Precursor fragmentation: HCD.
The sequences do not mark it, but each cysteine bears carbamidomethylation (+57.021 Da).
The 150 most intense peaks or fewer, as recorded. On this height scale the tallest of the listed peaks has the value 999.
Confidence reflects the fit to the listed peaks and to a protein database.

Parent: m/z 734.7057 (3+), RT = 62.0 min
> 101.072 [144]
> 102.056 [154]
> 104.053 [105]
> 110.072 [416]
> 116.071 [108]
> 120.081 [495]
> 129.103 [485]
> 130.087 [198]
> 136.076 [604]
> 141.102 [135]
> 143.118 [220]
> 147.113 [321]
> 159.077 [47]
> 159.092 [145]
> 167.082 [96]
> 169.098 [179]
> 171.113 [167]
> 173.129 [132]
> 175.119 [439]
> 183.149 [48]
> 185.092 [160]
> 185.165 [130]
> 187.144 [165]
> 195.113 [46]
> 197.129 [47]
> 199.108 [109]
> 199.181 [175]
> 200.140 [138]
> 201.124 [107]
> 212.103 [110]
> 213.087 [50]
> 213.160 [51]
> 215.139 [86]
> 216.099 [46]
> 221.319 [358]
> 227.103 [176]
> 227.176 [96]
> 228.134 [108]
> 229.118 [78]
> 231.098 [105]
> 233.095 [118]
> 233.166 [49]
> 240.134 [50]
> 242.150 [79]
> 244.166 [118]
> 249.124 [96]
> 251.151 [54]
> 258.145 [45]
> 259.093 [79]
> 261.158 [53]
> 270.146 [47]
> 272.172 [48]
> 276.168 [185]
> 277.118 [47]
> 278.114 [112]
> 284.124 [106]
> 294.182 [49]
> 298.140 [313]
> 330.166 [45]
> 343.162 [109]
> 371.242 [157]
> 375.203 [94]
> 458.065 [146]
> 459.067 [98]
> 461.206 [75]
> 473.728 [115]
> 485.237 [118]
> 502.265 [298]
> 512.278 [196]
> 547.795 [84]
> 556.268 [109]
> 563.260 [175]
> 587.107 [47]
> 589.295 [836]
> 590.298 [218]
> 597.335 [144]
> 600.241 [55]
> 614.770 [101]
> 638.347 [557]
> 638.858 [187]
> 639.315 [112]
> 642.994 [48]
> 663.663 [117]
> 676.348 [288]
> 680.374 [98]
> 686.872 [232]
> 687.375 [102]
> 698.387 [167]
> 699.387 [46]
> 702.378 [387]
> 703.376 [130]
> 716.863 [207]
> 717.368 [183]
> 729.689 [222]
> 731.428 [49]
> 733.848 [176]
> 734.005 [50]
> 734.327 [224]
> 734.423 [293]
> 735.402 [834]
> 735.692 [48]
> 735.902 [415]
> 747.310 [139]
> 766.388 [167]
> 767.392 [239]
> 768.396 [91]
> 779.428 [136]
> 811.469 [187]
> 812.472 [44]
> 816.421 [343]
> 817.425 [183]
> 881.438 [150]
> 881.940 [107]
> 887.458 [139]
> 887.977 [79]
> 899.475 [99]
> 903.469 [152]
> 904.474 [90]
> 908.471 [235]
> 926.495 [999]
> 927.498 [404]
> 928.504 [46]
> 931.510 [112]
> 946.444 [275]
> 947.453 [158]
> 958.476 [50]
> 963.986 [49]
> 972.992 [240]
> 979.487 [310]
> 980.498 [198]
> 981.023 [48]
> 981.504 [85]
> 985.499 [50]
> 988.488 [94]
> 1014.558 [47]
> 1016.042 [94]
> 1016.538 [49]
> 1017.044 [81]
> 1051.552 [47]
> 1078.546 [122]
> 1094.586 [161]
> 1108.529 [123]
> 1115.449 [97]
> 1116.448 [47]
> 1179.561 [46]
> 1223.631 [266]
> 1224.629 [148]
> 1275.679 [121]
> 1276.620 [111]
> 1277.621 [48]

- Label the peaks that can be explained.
  175.12 y(1); 276.17 y(2); 502.27 y(4); 589.30 y(5); 702.38 y(6); 816.42 y(7); 979.49 y(8); 1108.53 y(9); 1179.56 y(10); 1276.62 y(11); 972.99 y(17)^2; 371.24 b(3); 597.34 b(5); 698.39 b(6); 811.47 b(7); 926.50 b(8); 512.28 b(9)^2; 1094.59 b(10); 547.80 b(10)^2; 1223.63 b(11); 963.99 b(17)^2; 485.24 y(4)-NH3; 680.37 b(6)-H2O; 284.12 int DPA; 298.14 int PAE; 330.17 int TLD; 461.21 int PAEY; 102.06 immonium E; 136.08 immonium Y; 590.30 y(5) isotope; 699.39 b(6) isotope; 703.38 y(6) isotope; 812.47 b(7) isotope; 817.43 y(7) isotope; 927.50 b(8) isotope; 928.50 b(8) 2nd isotope; 980.50 y(8) isotope; 981.50 y(8) 2nd isotope; 1224.63 b(11) isotope; 1277.62 y(11) isotope

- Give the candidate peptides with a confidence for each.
  RTLPETLDPAEYNISPETR
Confidence: confident, 99%

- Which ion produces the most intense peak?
  The identity of the m/z 926.495 peak is b(8): the first 8 residues (RTLPETLD), charge 1+.

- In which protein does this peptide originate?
  NADH dehydrogenase [ubiquinone] 1 beta subcomplex subunit 4 (NDUFB4, O95168), residues 12 to 30.

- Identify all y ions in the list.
  y1, y2, y4, y5, y6, y7, y8, y9, y10, y11 and y17.

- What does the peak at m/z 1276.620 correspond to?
  At m/z 1276.620: y(11), corresponding to the last 11 residues (PAEYNISPETR), charge 1+.